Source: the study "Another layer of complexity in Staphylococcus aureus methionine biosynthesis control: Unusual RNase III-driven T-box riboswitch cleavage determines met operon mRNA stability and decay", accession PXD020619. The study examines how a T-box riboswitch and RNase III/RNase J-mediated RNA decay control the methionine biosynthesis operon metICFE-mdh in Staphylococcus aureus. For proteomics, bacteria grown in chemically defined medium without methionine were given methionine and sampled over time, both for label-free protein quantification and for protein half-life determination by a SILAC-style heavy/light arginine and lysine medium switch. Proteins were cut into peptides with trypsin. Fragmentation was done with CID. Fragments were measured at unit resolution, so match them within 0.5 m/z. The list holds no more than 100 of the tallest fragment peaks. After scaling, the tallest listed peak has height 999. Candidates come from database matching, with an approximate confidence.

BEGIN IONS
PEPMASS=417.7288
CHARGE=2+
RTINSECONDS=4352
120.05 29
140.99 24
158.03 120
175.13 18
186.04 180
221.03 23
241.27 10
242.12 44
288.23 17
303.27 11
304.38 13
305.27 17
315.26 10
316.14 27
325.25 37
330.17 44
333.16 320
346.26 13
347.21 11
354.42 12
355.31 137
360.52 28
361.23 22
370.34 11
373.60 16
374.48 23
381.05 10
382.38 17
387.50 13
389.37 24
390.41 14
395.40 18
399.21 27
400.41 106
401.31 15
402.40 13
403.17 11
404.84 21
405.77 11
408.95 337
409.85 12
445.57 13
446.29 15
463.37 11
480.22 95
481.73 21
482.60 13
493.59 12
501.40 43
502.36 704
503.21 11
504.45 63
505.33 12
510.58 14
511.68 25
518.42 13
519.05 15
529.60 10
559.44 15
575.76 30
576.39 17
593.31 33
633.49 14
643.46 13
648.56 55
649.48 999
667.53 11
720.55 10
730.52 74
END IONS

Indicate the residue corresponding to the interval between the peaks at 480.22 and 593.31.
Difference 113.09, in line with leucine or isoleucine (L/I) (residue mass 113.08).

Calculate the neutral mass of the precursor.
833.443 Da, i.e. (m/z − 1.00728) × 2.

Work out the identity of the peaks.
242.12 -> y2 | 355.31 -> y3 | 502.36 -> y4 | 649.48 -> y5 | 325.25 -> y5^2+ | 186.04 -> b2 | 333.16 -> b3 | 480.22 -> b4 | 593.31 -> b5 | 316.14 -> b3-NH3 | 158.03 -> a2 | 408.95 -> p-H2O^2+ | 120.05 -> immonium F | 503.21 -> y4 isotope

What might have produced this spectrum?
NAFFIGR(+10.01)
Confidence: 0.99

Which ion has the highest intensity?
The signal at m/z 649.48 is annotated y5: the last 5 residues (FFIGR), charge 1+.

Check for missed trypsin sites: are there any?
Zero.

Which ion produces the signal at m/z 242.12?
That peak, m/z 242.12, is y2: the last 2 residues (GR), charge 1+.

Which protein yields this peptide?
Glutamine--fructose-6-phosphate aminotransferase [isomerizing] (glmS, P64227), residues 463 to 469.